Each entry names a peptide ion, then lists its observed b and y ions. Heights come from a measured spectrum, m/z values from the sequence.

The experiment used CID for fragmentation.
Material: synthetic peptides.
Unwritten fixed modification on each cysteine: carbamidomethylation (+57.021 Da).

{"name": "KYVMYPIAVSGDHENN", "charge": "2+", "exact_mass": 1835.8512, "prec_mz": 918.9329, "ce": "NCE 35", "mzs": [895.475, 871.354, 854.885, 852.906, 795.885, 782.391, 773.354, 772.286, 731.363, 685.338, 685.254, 658.299, 628.232, 605.320, 576.810, 576.768, 533.294, 528.241, 522.274, 513.205, 436.181, 391.234, 376.146, 292.166], "intensities": [28, 23, 9, 64, 40, 11, 32, 76, 13, 100, 100, 14, 4, 1, 3, 3, 3, 3, 14, 13, 1, 8, 2, 4], "ion": ["b7", "y8", "y15++", "b15++", "b14++", "b6", "y14++", "y7", "b13++", "b5", "y6", "y12++", "y5", "b11++", "b10++", "y11++", "b9++", "y10++", "b4", "y4", "y8++", "b3", "y3", "b2"]}

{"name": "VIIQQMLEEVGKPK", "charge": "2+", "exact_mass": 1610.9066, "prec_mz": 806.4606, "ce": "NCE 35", "mzs": [1512.845, 1465.808, 1399.761, 1368.755, 1286.677, 1240.661, 1183.639, 1158.619, 1084.571, 1030.560, 955.528, 899.520, 826.486, 786.436, 756.926, 733.408, 713.401, 700.384, 684.881, 657.393, 643.842, 582.361, 579.813, 528.350, 515.784, 454.302, 450.263, 429.282, 372.261, 326.244, 244.166], "intensities": [1, 1, 15, 4, 26, 12, 28, 37, 27, 45, 12, 36, 10, 32, 10, 2, 16, 100, 1, 23, 16, 6, 3, 16, 1, 5, 1, 19, 9, 3, 11], "ion": ["y13", "b13", "y12", "b12", "y11", "b11", "b10", "y10", "b9", "y9", "b8", "y8", "b7", "y7", "y13++", "b13++", "b6", "y12++", "b12++", "y6", "y11++", "b5", "y10++", "y5", "y9++", "b4", "y8++", "y4", "y3", "b3", "y2"]}

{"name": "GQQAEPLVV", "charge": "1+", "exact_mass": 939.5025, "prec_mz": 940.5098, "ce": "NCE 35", "mzs": [883.488, 823.431, 755.430, 724.362, 627.371, 611.278, 556.334, 514.226, 427.292, 385.183, 330.239, 314.146], "intensities": [1, 100, 2, 13, 1, 1, 2, 11, 24, 1, 1, 1], "ion": ["y8", "b8", "y7", "b7", "y6", "b6", "y5", "b5", "y4", "b4", "y3", "b3"]}

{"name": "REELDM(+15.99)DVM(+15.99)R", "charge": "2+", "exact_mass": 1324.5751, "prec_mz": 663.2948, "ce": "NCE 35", "mzs": [1169.481, 1151.471, 1040.439, 1004.435, 911.396, 905.367, 798.312, 790.340, 683.285, 643.305, 585.244, 576.239, 536.250, 528.278, 520.723, 502.721, 453.187, 421.223, 415.194, 395.674, 342.146, 322.156, 322.154, 286.151], "intensities": [3, 6, 3, 9, 7, 72, 2, 3, 40, 100, 1, 1, 2, 5, 1, 1, 1, 47, 9, 1, 1, 1, 1, 3], "ion": ["y9", "b9", "y8", "b8", "y7", "b7", "y6", "b6", "y5", "b5", "y9++", "b9++", "y4", "b4", "y8++", "b8++", "b7++", "y3", "b3", "b6++", "y5++", "b5++", "y2", "b2"]}

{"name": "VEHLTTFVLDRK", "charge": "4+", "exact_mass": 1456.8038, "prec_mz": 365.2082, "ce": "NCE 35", "mzs": [927.493, 828.425, 777.462, 681.357, 679.875, 630.393, 615.354, 580.309, 578.306, 546.824, 531.325, 520.792, 490.282, 479.261, 464.250, 453.586, 439.758, 418.241, 414.716, 410.572, 389.235, 366.177, 327.191, 315.700, 303.214, 290.658, 266.166, 259.825, 240.134, 229.118, 210.803, 209.624, 183.592, 152.111, 147.113, 140.085], "intensities": [3, 5, 1, 1, 1, 4, 1, 2, 6, 6, 19, 1, 20, 1, 5, 100, 35, 18, 10, 11, 14, 1, 3, 9, 7, 8, 13, 1, 1, 7, 1, 2, 1, 40, 2, 1], "ion": ["b8", "b7", "y6", "b6", "y11++", "y5", "y10++", "b5", "b10++", "y9++", "y4", "b9++", "y8++", "b4", "b8++", "y11+++", "y7++", "y3", "b7++", "y10+++", "y6++", "b3", "y8+++", "y5++", "y2", "b5++", "y4++", "y6+++", "b4++", "b2", "y5+++", "y3++", "b3++", "y2++", "y1", "y3+++"]}

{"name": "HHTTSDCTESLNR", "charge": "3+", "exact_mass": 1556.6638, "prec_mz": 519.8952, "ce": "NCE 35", "mzs": [1081.458, 994.426, 940.358, 879.399, 839.310, 719.368, 692.283, 679.279, 642.280, 635.262, 618.321, 578.720, 564.253, 541.233, 535.204, 497.717, 489.278, 470.683, 440.203, 420.159, 402.246, 376.173, 360.188, 340.143, 289.162, 275.125, 245.143, 239.114, 175.119], "intensities": [1, 1, 7, 6, 11, 34, 12, 19, 3, 11, 62, 32, 4, 5, 52, 15, 100, 50, 22, 47, 24, 5, 11, 20, 20, 4, 2, 1, 5], "ion": ["y9", "y8", "b8", "y7", "b7", "y6", "b12++", "b6", "y11++", "b11++", "y5", "b10++", "b5", "y9++", "b9++", "y8++", "y4", "b8++", "y7++", "b7++", "y3", "b3", "y6++", "b6++", "y2", "b2", "y4++", "b4++", "y1"]}

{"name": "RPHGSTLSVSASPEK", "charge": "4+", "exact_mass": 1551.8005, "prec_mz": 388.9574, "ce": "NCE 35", "mzs": [935.506, 836.437, 804.410, 749.405, 717.378, 650.331, 639.333, 636.321, 618.309, 590.807, 581.801, 553.290, 547.291, 535.274, 531.277, 511.773, 509.774, 469.572, 468.257, 466.240, 460.240, 459.251, 448.242, 433.889, 426.558, 418.722, 402.709, 394.207, 391.220, 375.206, 373.208, 365.196, 359.193, 341.517, 312.507, 309.658, 279.484, 276.155, 268.140, 266.142, 254.161, 250.473, 230.624, 196.114, 187.108, 179.096, 147.113, 131.078], "intensities": [1, 1, 1, 1, 2, 1, 1, 1, 60, 3, 7, 1, 9, 1, 37, 16, 2, 15, 72, 4, 52, 77, 1, 11, 3, 100, 2, 6, 1, 18, 28, 10, 76, 60, 9, 84, 10, 2, 1, 8, 40, 1, 6, 1, 5, 1, 4, 2], "ion": ["b9", "b8", "y8", "b7", "y7", "y13++", "b13++", "b6", "y6", "b12++", "y12++", "y11++", "b11++", "b5", "y5", "b10++", "y10++", "b14+++", "b9++", "y14+++", "y4", "y9++", "b4", "y13+++", "b13+++", "b8++", "y8++", "b12+++", "b3", "b7++", "y3", "b11+++", "y7++", "b10+++", "b9+++", "y6++", "b8+++", "y2", "b5++", "y5++", "b2", "b7+++", "y4++", "b3++", "y3++", "b5+++", "y1", "b3+++"]}

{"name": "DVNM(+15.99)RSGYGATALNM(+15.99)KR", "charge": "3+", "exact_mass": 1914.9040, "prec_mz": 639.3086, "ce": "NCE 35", "mzs": [1613.705, 1466.669, 1352.626, 1284.636, 1239.542, 1197.604, 1168.505, 1140.583, 1067.458, 996.420, 977.520, 939.399, 920.498, 871.403, 851.412, 849.461, 807.356, 794.390, 776.336, 748.413, 733.838, 720.872, 719.314, 677.376, 676.817, 642.822, 632.282, 620.275, 599.306, 584.756, 570.795, 564.292, 534.232, 498.714, 489.263, 476.181, 470.203, 460.753, 450.249, 425.234, 388.671, 374.710, 360.161, 339.192, 329.146, 303.214, 282.650, 215.103], "intensities": [1, 1, 2, 1, 10, 1, 8, 1, 28, 17, 15, 28, 8, 4, 64, 61, 10, 11, 20, 69, 4, 8, 7, 100, 5, 2, 4, 24, 12, 18, 18, 85, 25, 8, 15, 6, 6, 8, 13, 50, 1, 26, 1, 15, 4, 9, 6, 5], "ion": ["b15", "b14", "b13", "y12", "b12", "y11", "b11", "y10", "b10", "b9", "y9", "b8", "y8", "b16++", "y15++", "y7", "b15++", "y14++", "b7", "y6", "b14++", "y13++", "b6", "y5", "b13++", "y12++", "b5", "b12++", "y11++", "b11++", "y10++", "y4", "b10++", "b9++", "y9++", "b4", "b8++", "y8++", "y3", "y7++", "b7++", "y6++", "b6++", "y5++", "b3", "y2", "y4++", "b2"]}

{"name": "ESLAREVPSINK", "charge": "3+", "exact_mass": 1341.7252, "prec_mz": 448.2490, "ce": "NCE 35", "mzs": [786.436, 785.415, 686.347, 657.393, 607.349, 598.817, 563.833, 558.325, 557.304, 507.291, 485.254, 471.772, 461.272, 441.738, 401.203, 393.721, 393.211, 374.240, 343.677, 330.166, 329.200, 279.666, 261.156, 231.140, 217.082, 147.113, 131.081], "intensities": [1, 1, 1, 1, 1, 1, 2, 100, 1, 1, 1, 2, 2, 5, 1, 5, 5, 1, 1, 1, 1, 28, 1, 1, 1, 1, 1], "ion": ["y7", "b7", "b6", "y6", "y11++", "b11++", "y10++", "y5", "b5", "y9++", "b9++", "y8++", "y4", "b8++", "b4", "y7++", "b7++", "y3", "b6++", "b3", "y6++", "y5++", "y2", "y4++", "b2", "y1", "y2++"]}

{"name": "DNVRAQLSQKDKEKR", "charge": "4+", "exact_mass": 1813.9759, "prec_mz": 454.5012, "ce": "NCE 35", "mzs": [1140.612, 1131.648, 1012.517, 931.532, 884.458, 850.482, 803.473, 797.426, 793.460, 743.926, 692.371, 684.342, 675.378, 665.875, 630.357, 628.323, 570.810, 567.324, 566.328, 560.352, 556.284, 547.629, 529.309, 509.786, 506.762, 504.930, 496.286, 485.247, 466.270, 461.916, 444.253, 432.257, 420.574, 419.218, 402.240, 377.888, 342.675, 340.193, 338.193, 329.146, 311.182, 303.214, 280.679, 278.646, 268.496, 243.127, 230.077, 225.798, 216.632, 187.455, 175.119, 152.111], "intensities": [1, 1, 1, 1, 1, 1, 1, 1, 1, 1, 1, 3, 1, 4, 2, 9, 11, 12, 22, 1, 5, 5, 100, 19, 1, 1, 43, 2, 3, 1, 2, 3, 1, 1, 2, 4, 2, 3, 1, 2, 1, 5, 13, 1, 1, 1, 9, 1, 1, 2, 3, 1], "ion": ["b10", "y9", "b9", "y7", "b8", "y14++", "y6", "b7", "y13++", "y12++", "b12++", "b6", "y5", "y11++", "y10++", "b11++", "b10++", "y14+++", "y9++", "y4", "b5", "b14+++", "y13+++", "y8++", "b9++", "b13+++", "y12+++", "b4", "y7++", "b12+++", "y11+++", "y3", "y10+++", "b11+++", "y6++", "y9+++", "b6++", "y8+++", "y5++", "b3", "y7+++", "y2", "y4++", "b5++", "y6+++", "b4++", "b2", "y5+++", "y3++", "y4+++", "y1", "y2++"]}

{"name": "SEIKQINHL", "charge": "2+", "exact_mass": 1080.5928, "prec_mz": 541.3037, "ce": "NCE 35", "mzs": [950.505, 865.525, 813.446, 752.441, 699.404, 624.346, 586.320, 497.788, 496.288, 475.756, 458.261, 433.266, 383.204, 376.724, 350.205, 330.166, 269.161, 217.082], "intensities": [2, 13, 18, 27, 12, 24, 6, 7, 13, 81, 5, 100, 17, 14, 1, 8, 12, 21], "ion": ["b8", "y7", "b7", "y6", "b6", "y5", "b5", "y8++", "y4", "b8++", "b4", "y7++", "y3", "y6++", "b6++", "b3", "y2", "b2"]}

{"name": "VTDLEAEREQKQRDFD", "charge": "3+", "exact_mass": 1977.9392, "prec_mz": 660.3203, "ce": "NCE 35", "mzs": [1299.654, 1171.559, 1065.496, 1043.500, 940.443, 936.453, 923.458, 914.458, 889.919, 849.924, 832.405, 808.395, 792.410, 775.863, 758.357, 714.360, 711.342, 680.300, 675.823, 650.331, 629.314, 611.302, 586.283, 558.277, 552.241, 533.252, 522.254, 468.730, 429.234, 404.701, 396.140, 316.150, 281.113, 276.624, 201.123], "intensities": [1, 1, 1, 4, 42, 1, 3, 1, 100, 9, 35, 2, 1, 36, 2, 1, 26, 3, 5, 1, 4, 12, 1, 2, 1, 1, 1, 3, 2, 1, 1, 4, 1, 1, 2], "ion": ["b11", "b10", "y8", "b9", "y15++", "y7", "b15++", "b8", "y14++", "b14++", "y13++", "y6", "b13++", "y12++", "b7", "b12++", "y11++", "y5", "y10++", "b11++", "b6", "y9++", "b10++", "b5", "y4", "y8++", "b9++", "y7++", "b4", "y6++", "y3", "b3", "y2", "y4++", "b2"]}

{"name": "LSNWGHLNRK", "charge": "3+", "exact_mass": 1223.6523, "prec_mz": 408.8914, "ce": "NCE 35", "mzs": [808.410, 724.421, 667.400, 558.267, 556.291, 530.341, 512.775, 501.246, 461.730, 455.754, 417.257, 404.709, 362.714, 348.167, 334.204, 315.166, 303.214, 209.132, 201.123, 147.113], "intensities": [1, 1, 1, 1, 96, 4, 100, 1, 2, 8, 39, 1, 9, 3, 2, 3, 1, 2, 18, 5], "ion": ["b7", "y6", "y5", "b5", "y9++", "y4", "y8++", "b4", "b8++", "y7++", "y3", "b7++", "y6++", "b6++", "y5++", "b3", "y2", "y3++", "b2", "y1"]}